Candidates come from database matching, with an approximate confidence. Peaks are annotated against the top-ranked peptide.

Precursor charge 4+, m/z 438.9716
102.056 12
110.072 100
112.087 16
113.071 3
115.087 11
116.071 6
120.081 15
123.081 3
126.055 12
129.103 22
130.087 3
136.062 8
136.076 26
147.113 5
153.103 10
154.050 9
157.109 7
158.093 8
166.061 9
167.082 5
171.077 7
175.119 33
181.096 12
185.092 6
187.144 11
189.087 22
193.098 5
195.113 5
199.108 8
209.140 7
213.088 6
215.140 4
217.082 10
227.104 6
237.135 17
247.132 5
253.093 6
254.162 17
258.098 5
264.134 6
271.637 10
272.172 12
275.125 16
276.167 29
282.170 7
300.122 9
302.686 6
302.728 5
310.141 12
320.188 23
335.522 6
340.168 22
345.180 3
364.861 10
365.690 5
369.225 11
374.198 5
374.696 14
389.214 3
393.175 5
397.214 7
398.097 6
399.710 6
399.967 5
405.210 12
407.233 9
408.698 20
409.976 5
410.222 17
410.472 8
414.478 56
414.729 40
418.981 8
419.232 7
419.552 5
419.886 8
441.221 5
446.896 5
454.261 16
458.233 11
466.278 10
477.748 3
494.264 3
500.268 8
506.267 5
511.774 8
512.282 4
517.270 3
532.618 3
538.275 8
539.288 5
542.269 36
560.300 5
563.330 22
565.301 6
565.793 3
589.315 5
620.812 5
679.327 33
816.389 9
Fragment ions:
- 112.087: imm. R-NH3
- 157.109: y1-H2O
- 158.093: y1-NH3
- 175.119: y1
- 237.135: b2-NH3
- 254.162: b2
- 272.172: y2
- 282.170: y5++
- 369.225: y3
- 374.696: b7-H3PO4++
- 414.478: prec-H3PO4++++
- 414.729: prec-H3PO4++++ isotope
- 454.261: y8++
- 466.278: y4
- 511.774: y9++
- 560.300: y10++
- 563.330: y5
ID: RPS[Phospho]RGPDTSRPPPPR, probability 99%
Chemical formula: C70H118N27O24P; Matched intensity: 26%; Backbone bonds with an ion: 9 of 14; Protein's organism: Neurospora crassa; Observed mass: 1751.857 Da

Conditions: The sample under study is from Neurospora crassa. Recorded for this sample: strain: FGSC 2489; genotype: wild type; medium: Vogel's salts, pre-grown on 2% sucrose; treatment: D-galacturonic acid + L-rhamnose; dose: 1 mM each; time: 2 minute; extract: IMAC phosphopeptide enrichment. The protein sample was treated with trypsin for digestion. The spectra were recorded on Q Exactive.